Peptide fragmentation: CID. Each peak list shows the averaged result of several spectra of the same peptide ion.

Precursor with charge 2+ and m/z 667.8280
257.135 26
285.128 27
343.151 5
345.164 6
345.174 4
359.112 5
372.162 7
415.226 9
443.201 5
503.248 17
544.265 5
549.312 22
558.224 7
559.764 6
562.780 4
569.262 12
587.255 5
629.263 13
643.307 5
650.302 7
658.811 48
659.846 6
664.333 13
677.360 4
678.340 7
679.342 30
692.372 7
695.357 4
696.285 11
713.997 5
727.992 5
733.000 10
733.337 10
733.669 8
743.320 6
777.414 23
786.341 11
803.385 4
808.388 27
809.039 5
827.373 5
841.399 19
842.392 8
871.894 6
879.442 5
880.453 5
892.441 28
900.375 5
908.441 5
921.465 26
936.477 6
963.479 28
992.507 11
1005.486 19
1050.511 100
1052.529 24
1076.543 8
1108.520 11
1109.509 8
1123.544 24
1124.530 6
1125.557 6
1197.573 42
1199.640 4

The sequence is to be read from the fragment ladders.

Neutral precursor mass: 1333.641 Da, from m/z 667.8280 at charge 2+.

y ladder (C-terminus first), start = water + proton (19.018):
y(n) 549.312: +530.294 = an unresolved gap
y(n) 664.333: +115.021 = D
y(n) 777.414: +113.081 = L/I
y(n) 892.441: +115.027 = D
y(n) 963.479: +71.038 = A
y(n) 1050.511: +87.032 = S
y(n) 1197.573: +147.062 = F
From the final y ion to the full peptide (MH+): 137.08 = H

The b-ion series, read from the N-terminus, with a start of 1.007 (one proton):
b2 285.128: +284.121 = a gap that may be F + H (this step gives no order)
b3 372.162: +87.034 = S
b4 443.201: +71.039 = A
b5 558.224: +115.023 = D
b7 786.341: +228.117 = a gap that may be D + L/I, or E + V (this step gives no order)
b8 900.375: +114.034 = N
Remaining mass between the last b ion and MH+ - H2O: 416.26 = an unresolved gap

Putting the steps together: HFSADLDN[416.26]. This is not a full sequence. Any L could be I.

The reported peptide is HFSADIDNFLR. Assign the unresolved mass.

416.26 = FLR (calculated 416.254)
The whole peptide comes to 1333.641 Da, against 1333.641 measured.

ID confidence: 99%
Annotation: 1050.511: y(9) | 658.811: p-H2O++ | 1197.573: y(10) | 892.441: y(7) | 963.479: y(8) | 285.128: b(2) | 257.135: a(2) | 777.414: y(6) | 549.312: y(4) | 664.333: y(5) | 786.341: b(7) | 372.162: b(3) | 558.224: b(5) | 900.375: b(8) | 443.201: b(4)